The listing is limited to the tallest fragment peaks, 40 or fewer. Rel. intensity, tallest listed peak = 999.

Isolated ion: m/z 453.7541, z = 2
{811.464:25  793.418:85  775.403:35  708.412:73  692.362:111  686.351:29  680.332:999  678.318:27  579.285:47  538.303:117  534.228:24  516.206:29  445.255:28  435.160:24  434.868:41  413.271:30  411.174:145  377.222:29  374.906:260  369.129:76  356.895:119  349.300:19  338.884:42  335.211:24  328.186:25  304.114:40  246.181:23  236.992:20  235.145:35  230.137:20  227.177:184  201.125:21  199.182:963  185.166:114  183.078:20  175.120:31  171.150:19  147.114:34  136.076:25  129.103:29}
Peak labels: y1 = 147.114, y2 = 246.181, y3 = 377.222, y5 = 579.285, y6 = 680.332, y7 = 793.418, b2 = 227.177, y1-H2O = 129.103, y7-H2O = 775.403, a2 = 199.182, int. TSD = 304.114, int. TSDM = 435.160
Rank 1: LITSDMVK (99%)
Error: +4.9 ppm
Matched intensity: 62%
Bonds covered: 6 of 7
Protein: Bifunctional methylenetetrahydrofolate dehydrogenase/cyclohydrolase 2, mitochondrial (MTHFD2L, Q9H903)
Position in protein: 273-280
Protein's organism: Homo sapiens
Neutral mass: 905.494 Da
Residues the ladder does not order: S4-D5

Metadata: Organism(s): Homo sapiens. For digestion, trypsin was used. Fragmentation was done with HCD.